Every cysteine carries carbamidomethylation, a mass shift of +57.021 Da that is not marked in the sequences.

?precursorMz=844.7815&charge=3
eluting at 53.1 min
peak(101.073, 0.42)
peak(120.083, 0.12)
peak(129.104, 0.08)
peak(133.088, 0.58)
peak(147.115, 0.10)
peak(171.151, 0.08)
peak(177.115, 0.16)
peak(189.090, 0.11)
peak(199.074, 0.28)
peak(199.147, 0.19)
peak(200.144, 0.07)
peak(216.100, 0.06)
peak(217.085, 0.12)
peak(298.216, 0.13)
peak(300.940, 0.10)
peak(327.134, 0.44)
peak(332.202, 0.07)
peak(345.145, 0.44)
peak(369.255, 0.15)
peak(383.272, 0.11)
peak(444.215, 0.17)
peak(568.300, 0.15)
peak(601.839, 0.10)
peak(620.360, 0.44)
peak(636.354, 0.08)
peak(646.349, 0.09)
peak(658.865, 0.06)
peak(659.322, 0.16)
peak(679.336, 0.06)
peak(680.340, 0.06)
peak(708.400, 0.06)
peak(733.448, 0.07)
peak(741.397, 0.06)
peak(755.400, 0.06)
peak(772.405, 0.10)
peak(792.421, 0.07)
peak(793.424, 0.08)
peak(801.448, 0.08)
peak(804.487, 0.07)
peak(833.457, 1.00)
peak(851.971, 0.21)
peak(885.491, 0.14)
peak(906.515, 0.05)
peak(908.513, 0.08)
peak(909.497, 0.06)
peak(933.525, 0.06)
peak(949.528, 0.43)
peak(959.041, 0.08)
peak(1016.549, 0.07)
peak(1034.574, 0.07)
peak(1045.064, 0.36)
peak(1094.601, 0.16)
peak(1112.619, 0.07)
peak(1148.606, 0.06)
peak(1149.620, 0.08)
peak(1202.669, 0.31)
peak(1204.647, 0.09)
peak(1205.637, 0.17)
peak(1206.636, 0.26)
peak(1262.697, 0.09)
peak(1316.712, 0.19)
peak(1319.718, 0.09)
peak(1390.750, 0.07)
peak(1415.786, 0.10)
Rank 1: DTQVGDTITSVVNPATEALPGYRK (confident, 99%)
Modifications: none
Chemical formula: C109H178N30O39
Error: +14.2 ppm
Source protein: Elongation factor 4 (lepA, A0A2R7ZZX2)
Observed mass: 2531.323 Da
Ion assignments: y1+ at 147.115, y5+ at 620.360, y6+ at 733.448, y7+ at 804.487, y8+ at 933.525, y9+ at 1034.574, y11+ at 1202.669, y11++ at 601.839, y12+ at 1316.712, y12++ at 658.865, y13+ at 1415.786, y13++ at 708.400, y15++ at 801.448, y16++ at 851.971, y17++ at 908.513, y18++ at 959.041, y19++ at 1016.549, y20++ at 1045.064, y21++ at 1094.601, b2+ at 217.085, b3+ at 345.145, b4+ at 444.215, y1-H2O+ at 129.104, y22-H2O++ at 1149.620, b2-H2O+ at 199.074, b3-H2O+ at 327.134, a2+ at 189.090, imm. Q at 101.073
Likely co-fragmented peptide: VVVALGGNAILSTDASAK (2+), giving b2+ at 199.147, b3+ at 298.216, b4+ at 369.255, y7+ at 679.336, y8+ at 792.421

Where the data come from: Sample details: material: bacterial cells; medium: meat simulation medium; time: exponential growth phase. For digestion, trypsin was used. Data were collected with HCD fragmentation on Q Exactive HF-X.